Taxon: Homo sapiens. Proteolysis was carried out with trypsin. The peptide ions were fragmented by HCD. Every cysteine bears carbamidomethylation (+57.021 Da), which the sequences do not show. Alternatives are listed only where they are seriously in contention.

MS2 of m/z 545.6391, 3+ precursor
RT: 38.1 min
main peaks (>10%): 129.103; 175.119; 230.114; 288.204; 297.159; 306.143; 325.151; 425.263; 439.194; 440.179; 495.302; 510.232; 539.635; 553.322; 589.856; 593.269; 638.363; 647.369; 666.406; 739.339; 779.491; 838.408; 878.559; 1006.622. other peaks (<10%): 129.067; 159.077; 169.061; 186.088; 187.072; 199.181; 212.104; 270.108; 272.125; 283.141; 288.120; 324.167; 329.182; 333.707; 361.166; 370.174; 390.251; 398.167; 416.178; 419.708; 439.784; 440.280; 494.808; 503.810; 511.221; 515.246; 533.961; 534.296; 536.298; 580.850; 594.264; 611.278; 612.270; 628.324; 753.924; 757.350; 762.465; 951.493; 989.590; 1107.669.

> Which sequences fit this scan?
1. QGGVN(deam)ATQVLIQHLR (0.99)

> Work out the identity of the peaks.
| m/z | ion |
|---|---|
| 779.49 | y6 |
| 666.41 | y5 |
| 553.32 | y4 |
| 878.56 | y7 |
| 647.37 | y11++ |
| 739.34 | b8-H2O |
| 425.26 | y3 |
| 539.64 | parent-H2O+++ |
| 838.41 | b9-H2O |
| 1006.62 | y8 |
| 440.18 | b5-NH3 |
| 495.30 | y8-NH3++ |
| 175.12 | y1 |
| 589.86 | y10++ |
| 510.23 | b6-H2O |
| 439.19 | b5-H2O |
| 230.11 | int(TQ) |
| 325.15 | b4-NH3 |
| 288.20 | y2 |
| 638.36 | y11-H2O++ |
| 390.25 | y6++ |
| 611.28 | b7-H2O |
| 439.78 | y7++ |
| 951.49 | b10-H2O |
| 169.06 | b2-NH3 |
| 333.71 | y5++ |
| 757.35 | b8 |
| 511.22 | b6-NH3 |
| 536.30 | y4-NH3 |
| 416.18 | int(N(deam)ATQ) |
| 270.11 | int(N(deam)AT-H2O) |
| 762.47 | y6-NH3 |
| 272.13 | int(GVN(deam)) |
| 753.92 | y14++ |
| 1107.67 | y9 |
| 612.27 | b7-NH3 |
| 187.07 | int(N(deam)A) |
| 288.12 | int(N(deam)AT) |
| 186.09 | b2 |
| 212.10 | int(TQ-H2O) |
| 324.17 | b4-H2O |
| 580.85 | y10-H2O++ |
| 329.18 | int(TQV) |
| 989.59 | y8-NH3 |
| 503.81 | y8++ |
| 159.08 | int(N(deam)A-CO) |